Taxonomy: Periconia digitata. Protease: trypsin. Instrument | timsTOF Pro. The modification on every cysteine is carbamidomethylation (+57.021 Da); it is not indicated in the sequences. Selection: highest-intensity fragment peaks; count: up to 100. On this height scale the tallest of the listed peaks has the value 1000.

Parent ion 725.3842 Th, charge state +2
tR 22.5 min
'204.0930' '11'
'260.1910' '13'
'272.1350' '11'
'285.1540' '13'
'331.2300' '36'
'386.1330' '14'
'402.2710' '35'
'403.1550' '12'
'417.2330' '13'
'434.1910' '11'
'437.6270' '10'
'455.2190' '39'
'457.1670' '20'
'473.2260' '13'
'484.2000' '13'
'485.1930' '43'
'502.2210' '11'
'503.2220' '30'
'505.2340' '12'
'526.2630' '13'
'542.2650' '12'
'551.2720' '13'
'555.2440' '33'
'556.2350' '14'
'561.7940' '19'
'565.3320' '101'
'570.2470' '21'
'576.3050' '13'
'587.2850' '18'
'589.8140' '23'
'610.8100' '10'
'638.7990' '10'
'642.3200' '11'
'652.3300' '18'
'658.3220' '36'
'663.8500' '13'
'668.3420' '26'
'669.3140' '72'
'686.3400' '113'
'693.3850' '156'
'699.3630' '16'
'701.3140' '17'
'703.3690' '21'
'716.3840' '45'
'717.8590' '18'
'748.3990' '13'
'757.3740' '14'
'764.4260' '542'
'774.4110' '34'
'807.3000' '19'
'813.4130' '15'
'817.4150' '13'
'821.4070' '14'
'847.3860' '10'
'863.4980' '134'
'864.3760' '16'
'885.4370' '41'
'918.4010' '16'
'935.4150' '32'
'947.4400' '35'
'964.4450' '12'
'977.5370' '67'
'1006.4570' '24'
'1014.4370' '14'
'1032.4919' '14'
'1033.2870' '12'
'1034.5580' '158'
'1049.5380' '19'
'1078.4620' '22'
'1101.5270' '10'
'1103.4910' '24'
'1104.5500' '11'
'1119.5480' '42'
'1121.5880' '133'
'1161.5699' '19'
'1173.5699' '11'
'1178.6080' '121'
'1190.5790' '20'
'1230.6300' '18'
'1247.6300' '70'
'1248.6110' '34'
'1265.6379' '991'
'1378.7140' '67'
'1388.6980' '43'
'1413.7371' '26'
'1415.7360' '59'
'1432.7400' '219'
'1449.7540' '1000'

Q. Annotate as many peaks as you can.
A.
260.1910 y2
285.1540 int. NVA
331.2300 y3
402.2710 y4
455.2190 b6-H2O
473.2260 b6
565.3320 y5
570.2470 b7-NH3
587.2850 b7
589.8140 y12²⁺
668.3420 b8-H2O
669.3140 b8-NH3
686.3400 b8
693.3850 y6
716.3840 parent-H2O²⁺
757.3740 b9
764.4260 y7
863.4980 y8
885.4370 b10
977.5370 y9
1034.5580 y10
1101.5270 b12-H2O
1104.5500 y11-NH3
1119.5480 b12
1121.5880 y11
1161.5699 y12-NH3
1173.5699 b13-NH3
1178.6080 y12
1190.5790 b13
1247.6300 y13-H2O
1248.6110 y13-NH3
1265.6379 y13
1378.7140 y14
1449.7540 parent

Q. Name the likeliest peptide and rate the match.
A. AISGSGNVAQYAALK (0.99)

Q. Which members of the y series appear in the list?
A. y2, y3, y4, y5, y6, y7, y8, y9, y10, y11, y12, y13 and y14.

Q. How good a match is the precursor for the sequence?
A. Calculation gives m/z 725.3884, hence an error of -5.9 ppm.

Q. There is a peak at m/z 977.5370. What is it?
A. m/z 977.5370 = y9; the last 9 residues (NVAQYAALK), charge 1+.